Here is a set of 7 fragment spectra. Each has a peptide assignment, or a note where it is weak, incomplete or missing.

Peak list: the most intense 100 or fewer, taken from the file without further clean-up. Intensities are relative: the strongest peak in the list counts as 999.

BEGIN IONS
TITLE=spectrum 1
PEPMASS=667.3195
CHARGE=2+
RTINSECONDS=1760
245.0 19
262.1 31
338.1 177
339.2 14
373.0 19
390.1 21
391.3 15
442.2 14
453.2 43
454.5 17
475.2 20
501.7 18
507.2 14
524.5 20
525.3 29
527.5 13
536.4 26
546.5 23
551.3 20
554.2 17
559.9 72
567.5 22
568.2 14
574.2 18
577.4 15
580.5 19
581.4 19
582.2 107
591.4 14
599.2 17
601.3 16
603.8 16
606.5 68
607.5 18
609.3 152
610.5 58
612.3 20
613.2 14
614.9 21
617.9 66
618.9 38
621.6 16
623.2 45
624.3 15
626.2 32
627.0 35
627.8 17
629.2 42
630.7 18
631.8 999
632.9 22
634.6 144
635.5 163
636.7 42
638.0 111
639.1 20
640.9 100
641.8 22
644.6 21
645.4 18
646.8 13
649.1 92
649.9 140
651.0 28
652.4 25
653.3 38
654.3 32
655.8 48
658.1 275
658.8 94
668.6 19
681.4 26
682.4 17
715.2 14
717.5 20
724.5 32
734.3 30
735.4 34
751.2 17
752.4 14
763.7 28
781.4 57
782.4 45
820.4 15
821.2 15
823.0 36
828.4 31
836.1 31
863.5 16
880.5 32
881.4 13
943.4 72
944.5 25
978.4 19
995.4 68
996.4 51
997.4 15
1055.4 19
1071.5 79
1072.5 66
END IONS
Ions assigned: none made
Assignment: no confident match

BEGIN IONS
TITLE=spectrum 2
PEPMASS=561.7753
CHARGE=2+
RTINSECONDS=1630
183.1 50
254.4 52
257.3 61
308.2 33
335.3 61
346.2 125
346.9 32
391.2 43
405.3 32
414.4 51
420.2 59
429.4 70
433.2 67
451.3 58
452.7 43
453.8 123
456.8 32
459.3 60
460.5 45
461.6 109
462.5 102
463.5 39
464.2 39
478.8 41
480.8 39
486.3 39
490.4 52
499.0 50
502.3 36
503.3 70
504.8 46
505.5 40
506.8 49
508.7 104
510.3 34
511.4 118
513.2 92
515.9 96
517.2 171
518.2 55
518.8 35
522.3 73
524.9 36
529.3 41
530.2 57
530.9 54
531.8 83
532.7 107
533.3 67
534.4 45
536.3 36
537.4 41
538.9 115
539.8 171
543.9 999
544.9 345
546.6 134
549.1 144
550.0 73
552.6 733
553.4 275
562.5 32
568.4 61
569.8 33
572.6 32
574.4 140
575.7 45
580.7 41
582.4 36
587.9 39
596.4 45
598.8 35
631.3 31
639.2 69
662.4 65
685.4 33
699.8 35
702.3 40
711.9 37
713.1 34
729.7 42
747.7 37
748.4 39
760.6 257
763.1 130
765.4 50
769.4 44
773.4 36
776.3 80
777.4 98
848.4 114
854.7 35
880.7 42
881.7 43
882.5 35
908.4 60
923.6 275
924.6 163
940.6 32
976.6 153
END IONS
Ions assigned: none made
Assignment: unknown

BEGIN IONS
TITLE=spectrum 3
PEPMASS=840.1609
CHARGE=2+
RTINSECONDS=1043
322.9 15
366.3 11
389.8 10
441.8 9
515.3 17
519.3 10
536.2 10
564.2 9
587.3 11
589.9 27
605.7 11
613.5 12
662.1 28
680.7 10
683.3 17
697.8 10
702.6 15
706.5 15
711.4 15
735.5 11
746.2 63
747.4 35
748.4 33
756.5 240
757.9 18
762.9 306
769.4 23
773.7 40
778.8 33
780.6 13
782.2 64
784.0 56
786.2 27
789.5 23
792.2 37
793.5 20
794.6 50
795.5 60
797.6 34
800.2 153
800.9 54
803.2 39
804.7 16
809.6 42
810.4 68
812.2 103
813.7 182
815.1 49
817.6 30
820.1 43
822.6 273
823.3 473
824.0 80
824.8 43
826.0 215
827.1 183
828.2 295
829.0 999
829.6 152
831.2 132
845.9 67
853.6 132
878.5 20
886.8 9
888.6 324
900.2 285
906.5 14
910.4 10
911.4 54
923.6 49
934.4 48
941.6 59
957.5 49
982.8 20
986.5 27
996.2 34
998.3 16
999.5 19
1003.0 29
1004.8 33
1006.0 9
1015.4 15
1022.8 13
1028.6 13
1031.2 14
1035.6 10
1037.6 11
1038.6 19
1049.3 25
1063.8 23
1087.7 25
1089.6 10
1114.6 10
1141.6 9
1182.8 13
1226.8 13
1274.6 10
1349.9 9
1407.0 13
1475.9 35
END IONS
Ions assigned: none made
Assignment: not identified

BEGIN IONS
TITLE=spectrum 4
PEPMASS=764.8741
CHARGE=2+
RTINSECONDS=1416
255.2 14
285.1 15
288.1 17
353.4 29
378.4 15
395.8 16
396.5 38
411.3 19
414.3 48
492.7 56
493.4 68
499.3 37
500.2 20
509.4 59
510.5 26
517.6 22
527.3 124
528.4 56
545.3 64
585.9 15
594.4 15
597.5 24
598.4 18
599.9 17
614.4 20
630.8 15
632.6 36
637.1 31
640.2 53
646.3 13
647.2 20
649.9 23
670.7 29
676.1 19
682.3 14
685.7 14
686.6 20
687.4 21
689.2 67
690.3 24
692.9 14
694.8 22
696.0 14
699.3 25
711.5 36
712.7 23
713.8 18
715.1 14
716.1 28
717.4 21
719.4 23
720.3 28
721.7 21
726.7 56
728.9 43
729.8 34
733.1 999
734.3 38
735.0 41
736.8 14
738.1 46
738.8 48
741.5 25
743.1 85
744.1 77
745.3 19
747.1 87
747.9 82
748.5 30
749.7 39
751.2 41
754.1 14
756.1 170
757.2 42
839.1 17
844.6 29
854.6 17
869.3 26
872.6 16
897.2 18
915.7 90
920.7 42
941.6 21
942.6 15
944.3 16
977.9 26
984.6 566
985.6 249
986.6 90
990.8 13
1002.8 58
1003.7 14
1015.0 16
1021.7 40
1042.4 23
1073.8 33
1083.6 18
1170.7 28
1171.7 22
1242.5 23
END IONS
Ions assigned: none made
Assignment: none found

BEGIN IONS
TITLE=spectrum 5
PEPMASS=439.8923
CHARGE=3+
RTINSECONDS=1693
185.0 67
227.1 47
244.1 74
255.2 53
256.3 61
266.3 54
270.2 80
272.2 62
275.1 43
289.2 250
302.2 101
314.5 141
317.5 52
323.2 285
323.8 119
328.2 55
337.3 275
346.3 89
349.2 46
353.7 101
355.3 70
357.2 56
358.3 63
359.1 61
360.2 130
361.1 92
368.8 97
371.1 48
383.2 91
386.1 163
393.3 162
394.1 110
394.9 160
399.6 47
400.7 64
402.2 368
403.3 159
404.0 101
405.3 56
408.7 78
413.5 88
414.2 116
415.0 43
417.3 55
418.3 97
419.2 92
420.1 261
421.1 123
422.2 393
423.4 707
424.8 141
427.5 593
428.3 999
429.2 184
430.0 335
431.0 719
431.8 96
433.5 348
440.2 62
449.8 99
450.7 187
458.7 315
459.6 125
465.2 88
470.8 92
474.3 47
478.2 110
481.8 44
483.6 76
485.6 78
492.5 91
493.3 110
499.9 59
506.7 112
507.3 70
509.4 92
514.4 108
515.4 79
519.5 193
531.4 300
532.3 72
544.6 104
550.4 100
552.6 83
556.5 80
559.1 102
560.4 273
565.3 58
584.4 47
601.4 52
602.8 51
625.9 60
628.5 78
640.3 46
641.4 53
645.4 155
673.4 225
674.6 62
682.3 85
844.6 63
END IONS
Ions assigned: 673.4 y5, 337.3 y5++, 417.3 b3, 531.4 b4, 645.4 b5, 323.2 b5++, 289.2 y2 or b2, 532.3 b4 M+1
Assignment: KC(cam)KNNMRPNR - unlikely, 30%; else another sequence or form - likely, 70%

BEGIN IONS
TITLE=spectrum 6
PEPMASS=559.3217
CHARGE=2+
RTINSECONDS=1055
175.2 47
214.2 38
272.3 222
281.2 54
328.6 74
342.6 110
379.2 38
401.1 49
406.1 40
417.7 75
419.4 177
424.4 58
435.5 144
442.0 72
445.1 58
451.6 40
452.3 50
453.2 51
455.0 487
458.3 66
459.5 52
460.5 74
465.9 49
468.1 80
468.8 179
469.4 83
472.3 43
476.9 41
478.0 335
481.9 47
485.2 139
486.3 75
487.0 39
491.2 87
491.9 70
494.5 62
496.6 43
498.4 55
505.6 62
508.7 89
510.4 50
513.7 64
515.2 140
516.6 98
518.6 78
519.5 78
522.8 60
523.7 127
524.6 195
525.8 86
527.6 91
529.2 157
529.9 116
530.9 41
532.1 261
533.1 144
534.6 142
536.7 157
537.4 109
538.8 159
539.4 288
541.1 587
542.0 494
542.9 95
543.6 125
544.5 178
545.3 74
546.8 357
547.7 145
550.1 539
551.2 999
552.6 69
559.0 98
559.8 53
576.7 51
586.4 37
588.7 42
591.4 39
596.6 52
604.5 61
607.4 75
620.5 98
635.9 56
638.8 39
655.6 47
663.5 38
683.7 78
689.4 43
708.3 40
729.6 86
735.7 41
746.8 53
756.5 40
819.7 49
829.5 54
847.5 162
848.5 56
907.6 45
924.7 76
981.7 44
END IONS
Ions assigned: none made
Assignment: unidentified

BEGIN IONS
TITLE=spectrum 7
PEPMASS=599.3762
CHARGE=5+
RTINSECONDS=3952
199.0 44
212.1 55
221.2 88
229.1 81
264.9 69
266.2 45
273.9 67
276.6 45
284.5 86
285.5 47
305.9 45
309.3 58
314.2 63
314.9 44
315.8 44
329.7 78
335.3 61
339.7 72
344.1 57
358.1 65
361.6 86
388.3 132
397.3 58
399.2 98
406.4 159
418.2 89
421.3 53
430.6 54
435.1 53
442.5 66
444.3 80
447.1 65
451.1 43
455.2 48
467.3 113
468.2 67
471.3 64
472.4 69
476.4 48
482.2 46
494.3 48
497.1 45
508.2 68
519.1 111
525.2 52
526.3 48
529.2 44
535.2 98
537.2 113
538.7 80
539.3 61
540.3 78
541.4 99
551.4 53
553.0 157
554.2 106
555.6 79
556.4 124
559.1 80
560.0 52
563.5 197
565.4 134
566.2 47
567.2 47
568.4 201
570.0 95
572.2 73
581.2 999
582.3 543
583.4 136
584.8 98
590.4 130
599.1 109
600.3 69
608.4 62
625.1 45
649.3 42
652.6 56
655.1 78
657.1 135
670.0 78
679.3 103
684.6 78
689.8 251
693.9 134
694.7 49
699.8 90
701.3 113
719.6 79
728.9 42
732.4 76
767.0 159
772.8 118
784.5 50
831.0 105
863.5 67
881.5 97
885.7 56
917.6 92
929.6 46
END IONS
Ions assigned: none made
Assignment: unidentified

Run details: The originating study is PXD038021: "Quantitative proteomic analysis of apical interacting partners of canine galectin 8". Species sampled: Canis lupus familiaris. Sample conditions: treatment: GST-galectin 8 pull-down; extract: apical biotinylation and two-step affinity purification. Proteolysis was carried out with trypsin. Which instrument and fragmentation? LTQ Orbitrap Elite and CID. MS2 resolution: low (0.5 m/z tolerance).